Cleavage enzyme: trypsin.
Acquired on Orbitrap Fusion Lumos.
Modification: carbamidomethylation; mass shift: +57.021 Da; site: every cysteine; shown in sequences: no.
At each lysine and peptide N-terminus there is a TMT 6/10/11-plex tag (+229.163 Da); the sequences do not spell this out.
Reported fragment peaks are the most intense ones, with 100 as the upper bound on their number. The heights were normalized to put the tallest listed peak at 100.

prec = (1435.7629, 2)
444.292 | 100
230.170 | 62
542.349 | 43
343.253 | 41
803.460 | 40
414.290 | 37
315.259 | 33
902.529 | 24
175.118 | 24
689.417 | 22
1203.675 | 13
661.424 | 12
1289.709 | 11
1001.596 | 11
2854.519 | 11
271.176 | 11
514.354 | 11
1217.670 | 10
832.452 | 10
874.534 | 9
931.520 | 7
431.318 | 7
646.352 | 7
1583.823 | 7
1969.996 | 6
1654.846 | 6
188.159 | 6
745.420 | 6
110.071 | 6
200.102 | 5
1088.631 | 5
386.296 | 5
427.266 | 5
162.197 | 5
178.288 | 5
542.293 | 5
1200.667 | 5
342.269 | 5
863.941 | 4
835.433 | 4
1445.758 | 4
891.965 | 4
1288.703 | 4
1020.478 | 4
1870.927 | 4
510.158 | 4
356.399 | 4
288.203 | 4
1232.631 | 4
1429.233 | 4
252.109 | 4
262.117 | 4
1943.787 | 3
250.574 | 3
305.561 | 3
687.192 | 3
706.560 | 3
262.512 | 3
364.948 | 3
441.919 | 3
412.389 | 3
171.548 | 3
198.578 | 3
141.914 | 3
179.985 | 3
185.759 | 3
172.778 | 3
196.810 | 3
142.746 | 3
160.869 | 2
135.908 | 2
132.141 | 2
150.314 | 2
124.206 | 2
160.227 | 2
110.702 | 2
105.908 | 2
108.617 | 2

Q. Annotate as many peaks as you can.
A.
- 175.118: y1 +R
- 288.203: y2 +I
- 444.292: y4 +GV
- 646.352: y6 +SD
- 745.420: y7 +V
- 832.452: y8 +S
- 931.520: y9 +V
- 1445.758: y14
- 343.253: b1 +I
- 414.290: b2 +A
- 542.349: b3 +Q
- 689.417: b4 +F
- 803.460: b5 +N
- 902.529: b6 +V
- 1001.596: b7 +V
- 1088.631: b8 +S
- 1217.670: b9 +E
- 1288.703: b10 +A
- 271.176: y2-NH3
- 427.266: y4-NH3
- 542.293: y5-NH3
- 315.259: a1
- 386.296: a2
- 514.354: a3
- 661.424: a4
- 874.534: a6
- 200.102: int. AQ
- 252.109: int. HN
- 262.117: int. FN
- 110.071: immonium H
- 230.170: tag ion

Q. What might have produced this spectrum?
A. IAQFNVVSEAHNEGTIVSVSDGVIR
Certainty: confident

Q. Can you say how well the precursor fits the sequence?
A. Computed m/z 1435.7641, giving -0.8 ppm error.

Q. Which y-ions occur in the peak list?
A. y1, y2, y4, y6, y7, y8, y9 and y14.

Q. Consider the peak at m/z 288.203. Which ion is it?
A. m/z 288.203 is assigned as y2, that is, the last 2 residues (IR), charge 1+.